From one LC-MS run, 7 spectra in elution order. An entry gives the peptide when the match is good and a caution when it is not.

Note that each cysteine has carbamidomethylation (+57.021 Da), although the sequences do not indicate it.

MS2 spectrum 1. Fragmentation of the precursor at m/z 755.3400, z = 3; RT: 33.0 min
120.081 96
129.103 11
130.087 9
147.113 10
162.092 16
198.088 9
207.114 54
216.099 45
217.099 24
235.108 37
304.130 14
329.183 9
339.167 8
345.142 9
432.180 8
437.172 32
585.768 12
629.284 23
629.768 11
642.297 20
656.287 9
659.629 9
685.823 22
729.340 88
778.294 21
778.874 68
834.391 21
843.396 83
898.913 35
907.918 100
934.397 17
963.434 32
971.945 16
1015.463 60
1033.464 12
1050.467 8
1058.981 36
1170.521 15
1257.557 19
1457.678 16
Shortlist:
1. FSSQEEVSLSHVR[Deamidated]PEDCEK, probability 90%
Formula: C94H146N26O37S
Precursor neutral mass: 2262.998 Da
Peaks accounted for:
imm(F): 120.081
y1-H2O: 129.103
y1-NH3: 130.087
y1: 147.113
int. SQ-H2O: 198.088
a2: 207.114
int. SQ: 216.099
b2-H2O: 217.099
b2: 235.108
b3-H2O: 304.130
int. SQE: 345.142
y9^2: 585.768
y10^2: 629.284
y11^2: 685.823
y12^2: 729.340
y13^2: 778.874
y14-H2O^2: 834.391
y14^2: 843.396
y15-H2O^2: 898.913
y15^2: 907.918
y7: 934.397
y16-NH3^2: 963.434
y16^2: 971.945
y17^2: 1015.463
y8: 1033.464
y18^2: 1058.981
y9: 1170.521
y10: 1257.557
y12: 1457.678

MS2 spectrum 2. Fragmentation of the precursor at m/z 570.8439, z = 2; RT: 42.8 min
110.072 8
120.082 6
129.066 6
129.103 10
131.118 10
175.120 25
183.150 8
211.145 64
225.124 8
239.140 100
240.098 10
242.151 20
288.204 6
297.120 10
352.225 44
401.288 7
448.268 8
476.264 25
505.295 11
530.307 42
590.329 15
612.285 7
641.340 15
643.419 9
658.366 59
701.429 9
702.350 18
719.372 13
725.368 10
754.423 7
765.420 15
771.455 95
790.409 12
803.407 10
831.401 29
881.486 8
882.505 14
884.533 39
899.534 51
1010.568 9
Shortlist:
1. [Acetyl]-TLLLQGNALR, probability 99%
Formula: C50H89N15O15
Precursor neutral mass: 1139.673 Da
Peaks accounted for:
y1: 175.120
b2-H2O: 239.140
int. LQ: 242.151
y2: 288.204
b3-H2O: 352.225
y5: 530.307
y6-NH3: 641.340
y6: 658.366
y7-NH3: 754.423
b7-NH3: 765.420
y7: 771.455
y8: 884.533

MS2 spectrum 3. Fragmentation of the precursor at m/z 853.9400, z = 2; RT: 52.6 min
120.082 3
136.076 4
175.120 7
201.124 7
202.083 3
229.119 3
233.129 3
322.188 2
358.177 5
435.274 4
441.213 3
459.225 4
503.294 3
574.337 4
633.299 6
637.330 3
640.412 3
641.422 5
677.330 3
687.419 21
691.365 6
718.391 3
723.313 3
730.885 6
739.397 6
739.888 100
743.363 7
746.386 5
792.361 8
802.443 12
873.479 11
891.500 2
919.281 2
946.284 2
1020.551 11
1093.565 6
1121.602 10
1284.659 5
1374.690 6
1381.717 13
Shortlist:
1. DLPPYTFAN[Deamidated]LASLQR, probability 90%
Formula: C78H119N19O24
Precursor neutral mass: 1705.865 Da
Peaks accounted for:
imm(F): 120.082
imm(Y): 136.076
y1: 175.120
a2: 201.124
b2: 229.119
int. PPY: 358.177
int. PPYT: 459.225
y4: 503.294
y5: 574.337
int. PPYTFA: 677.330
y6: 687.419
y12^2: 691.365
y13-H2O^2: 730.885
y13^2: 739.888
y7: 802.443
y8: 873.479
y9: 1020.551
y10: 1121.602
y11: 1284.659
y12: 1381.717

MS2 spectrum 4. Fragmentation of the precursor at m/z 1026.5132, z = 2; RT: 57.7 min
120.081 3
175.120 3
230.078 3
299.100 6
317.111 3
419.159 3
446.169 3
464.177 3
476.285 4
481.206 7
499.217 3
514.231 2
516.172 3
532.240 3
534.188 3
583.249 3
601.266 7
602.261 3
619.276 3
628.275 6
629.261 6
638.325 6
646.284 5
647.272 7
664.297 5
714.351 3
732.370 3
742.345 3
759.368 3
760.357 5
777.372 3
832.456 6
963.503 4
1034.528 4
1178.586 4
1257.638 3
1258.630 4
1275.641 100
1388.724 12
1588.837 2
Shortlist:
1. NN[Deamidated]SFSLLPGSAMGGLETSLR, probability 85%
2. N[Deamidated]NSFSLLPGSAMGGLETSLR, probability 10%
The doubt is over which residue is modified.
Formula: C87H142N24O31S
Precursor neutral mass: 2051.012 Da
Peaks accounted for for the leading candidate:
imm(F): 120.081
y1: 175.120
b2: 230.078
b3-H2O: 299.100
b3: 317.111
b4-H2O: 446.169
b4: 464.177
y4: 476.285
b5-NH3: 534.188
y13^2: 638.325
b6-H2O: 646.284
b6-NH3: 647.272
b6: 664.297
b7-H2O: 759.368
b7-NH3: 760.357
y8: 832.456
y9: 963.503
y10: 1034.528
y12: 1178.586
y13-H2O: 1257.638
y13: 1275.641
y14: 1388.724
y16: 1588.837

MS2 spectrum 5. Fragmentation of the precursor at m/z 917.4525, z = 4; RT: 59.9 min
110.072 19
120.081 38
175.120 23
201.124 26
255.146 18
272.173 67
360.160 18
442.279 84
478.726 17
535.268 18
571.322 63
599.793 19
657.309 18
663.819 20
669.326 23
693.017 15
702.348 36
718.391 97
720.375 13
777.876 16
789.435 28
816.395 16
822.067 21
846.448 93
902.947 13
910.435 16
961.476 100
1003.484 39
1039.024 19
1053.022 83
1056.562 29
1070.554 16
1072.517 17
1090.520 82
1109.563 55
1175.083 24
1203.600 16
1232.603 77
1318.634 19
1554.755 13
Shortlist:
1. HTFRDMPALEQLDLHSNVLMDIEDGAFEGLPR, probability 99%
Formula: C160H248N44O51S2
Precursor neutral mass: 3665.781 Da
Peaks accounted for:
imm(H): 110.072
imm(F): 120.081
y1: 175.120
y2-NH3: 255.146
y2: 272.173
int. LMD: 360.160
y4: 442.279
b8^2: 478.726
b9^2: 535.268
y5: 571.322
b10^2: 599.793
b5: 657.309
b11^2: 663.819
b17^3: 669.326
b18^3: 702.348
y6: 718.391
b13^2: 777.876
y7: 789.435
b21^3: 822.067
y8: 846.448
b15^2: 902.947
y9: 961.476
b17^2: 1003.484
b18^2: 1053.022
y10-H2O: 1072.517
y10: 1090.520
b19^2: 1109.563
b20^2: 1175.083
y11: 1203.600
b21^2: 1232.603
y12: 1318.634
b13: 1554.755

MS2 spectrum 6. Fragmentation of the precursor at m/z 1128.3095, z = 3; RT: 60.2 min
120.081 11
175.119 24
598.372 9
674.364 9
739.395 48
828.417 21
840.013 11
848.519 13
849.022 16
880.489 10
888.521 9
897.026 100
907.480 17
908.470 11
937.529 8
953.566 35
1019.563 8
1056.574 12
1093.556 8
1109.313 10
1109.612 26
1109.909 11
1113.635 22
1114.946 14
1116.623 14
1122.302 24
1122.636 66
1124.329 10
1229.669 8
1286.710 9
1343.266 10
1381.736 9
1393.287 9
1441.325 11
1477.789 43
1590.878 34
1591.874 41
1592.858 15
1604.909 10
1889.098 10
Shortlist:
1. ALGSLRTLLLQGNALRDLPPYTFANLASLQR, probability 60%
2. something unlisted, probability 40%
Precursor neutral mass: 3381.907 Da
Peaks accounted for:
imm(F): 120.081
y1: 175.119
b6: 598.372
y13^2: 739.395
b17-NH3^2: 888.521
b17^2: 897.026
b18^2: 953.566
y9: 1019.563
p-H2O^3: 1122.302
p-NH3^3: 1122.636
y22^2: 1229.669
y25^2: 1393.287
y13: 1477.789
y14: 1590.878
y14+i: 1591.874
b30^2: 1604.909
b18-NH3: 1889.098

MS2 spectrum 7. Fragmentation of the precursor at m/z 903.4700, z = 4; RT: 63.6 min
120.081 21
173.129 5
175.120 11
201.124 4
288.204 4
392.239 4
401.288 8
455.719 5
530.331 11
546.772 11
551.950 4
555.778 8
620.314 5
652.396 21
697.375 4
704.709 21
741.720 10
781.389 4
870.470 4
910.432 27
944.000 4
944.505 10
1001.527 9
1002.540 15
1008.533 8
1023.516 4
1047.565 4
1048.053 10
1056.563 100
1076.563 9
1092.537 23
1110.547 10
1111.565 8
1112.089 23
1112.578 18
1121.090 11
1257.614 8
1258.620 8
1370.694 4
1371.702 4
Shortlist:
1. HLDLSTNEISFLQ[Deamidated]PGAFQALTHLEHLSLAHNR, probability 85%
2. HLDLSTNEISFLQPGAFQALTHLEHLSLAHNR isolated at M+1, probability 5%
Formula: C161H248N46O49
Precursor neutral mass: 3609.851 Da
Peaks accounted for for the leading candidate:
imm(F): 120.081
int. LS-CO: 173.129
y1: 175.120
int. LS: 201.124
b8^2: 455.719
b10-H2O^2: 546.772
b10^2: 555.778
b11-H2O^2: 620.314
y6: 697.375
y19^3: 704.709
b7: 781.389
y15^2: 870.470
b8: 910.432
y16^2: 944.000
b9: 1023.516
y19-H2O^2: 1047.565
y19-NH3^2: 1048.053
y19^2: 1056.563
y9: 1076.563
b10: 1110.547
y20-H2O^2: 1112.089
y20-NH3^2: 1112.578
y20^2: 1121.090
b11: 1257.614
b11+i: 1258.620
b12: 1370.694
b12+i: 1371.702

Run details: Sampled organism(s): Homo sapiens. Enzyme: trypsin. MS/MS fragmentation: HCD.